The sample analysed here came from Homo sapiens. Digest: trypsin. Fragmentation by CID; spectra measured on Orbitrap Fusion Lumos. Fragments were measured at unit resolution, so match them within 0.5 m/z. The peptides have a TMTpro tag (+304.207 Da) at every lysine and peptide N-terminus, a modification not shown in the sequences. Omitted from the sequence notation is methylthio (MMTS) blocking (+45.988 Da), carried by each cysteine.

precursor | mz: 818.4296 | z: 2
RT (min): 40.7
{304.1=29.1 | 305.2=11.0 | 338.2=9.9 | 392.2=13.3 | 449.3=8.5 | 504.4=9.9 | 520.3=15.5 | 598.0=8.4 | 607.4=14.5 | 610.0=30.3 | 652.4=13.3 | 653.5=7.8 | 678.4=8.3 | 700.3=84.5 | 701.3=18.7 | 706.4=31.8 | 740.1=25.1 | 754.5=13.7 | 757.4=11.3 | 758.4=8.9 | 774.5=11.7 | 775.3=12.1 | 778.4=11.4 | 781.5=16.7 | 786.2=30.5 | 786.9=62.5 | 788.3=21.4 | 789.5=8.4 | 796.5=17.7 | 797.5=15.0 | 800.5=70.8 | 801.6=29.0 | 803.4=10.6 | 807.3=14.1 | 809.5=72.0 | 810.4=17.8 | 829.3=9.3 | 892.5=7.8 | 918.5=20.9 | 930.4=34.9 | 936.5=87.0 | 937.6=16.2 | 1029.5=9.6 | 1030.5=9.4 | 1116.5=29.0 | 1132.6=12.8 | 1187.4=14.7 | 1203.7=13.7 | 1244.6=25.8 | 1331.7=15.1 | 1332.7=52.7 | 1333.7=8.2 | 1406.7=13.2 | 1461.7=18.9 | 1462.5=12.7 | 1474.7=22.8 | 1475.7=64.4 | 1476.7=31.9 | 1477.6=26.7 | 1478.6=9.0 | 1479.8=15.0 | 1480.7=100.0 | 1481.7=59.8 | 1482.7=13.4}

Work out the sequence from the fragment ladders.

The precursor sits at m/z 818.4296 with charge 2+, so the neutral mass is 1634.845 Da.

y ladder (C-terminus first), start = water + proton (19.018):
y2 304.1: +285.1 = a gap (could be E + R, or V + W, in either order)
y(n) 700.3: +396.2 = an open gap
y(n) 829.3: +129.0 = E
y(n) 930.4: +101.1 = T
y(n) 1029.5: +99.1 = V
y(n) 1116.5: +87.0 = S
y(n) 1187.4: +70.9 = A
y(n) 1244.6: +57.2 = G
From the end of the y ladder to the whole peptide (MH+): 391.3 = S with the terminal +304.21

We read the b series from the N-terminus, starting from a proton (1.007):
b1 392.2: +391.2 = S with the terminal +304.21
b2 449.3: +57.1 = G
b3 520.3: +71.0 = A
b4 607.4: +87.1 = S
b5 706.4: +99.0 = V
b6 807.3: +100.9 = T
b7 936.5: +129.2 = E
b9 1132.6: +196.1 = a gap (could be P + V, in either order)
b10 1203.7: +71.1 = A
b11 1332.7: +129.0 = E
b12 1461.7: +129.0 = E
Last b ion to whole peptide (MH+, less water): 156.1 = R

Combined: SGASVTE<196.1>AEER. These steps give only the mass of each gap.

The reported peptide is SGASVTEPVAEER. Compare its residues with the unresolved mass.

Gap 196.1 -> PV (196.121)
Whole peptide: calculated 1634.844 Da, measured 1634.845.

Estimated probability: 0.99
What each peak is: 304.1 y2; 392.2 b1; 449.3 b2; 520.3 b3; 607.4 b4; 678.4 a5; 700.3 y6; 701.3 y6 isotope; 706.4 b5; 807.3 b6; 809.5 prec-H2O++; 829.3 y7; 918.5 b7-H2O; 930.4 y8; 936.5 b7; 937.6 b7 isotope; 1029.5 y9; 1116.5 y10; 1132.6 b9; 1187.4 y11; 1203.7 b10; 1244.6 y12; 1332.7 b11; 1333.7 b11 isotope; 1461.7 b12; 1462.5 b12 isotope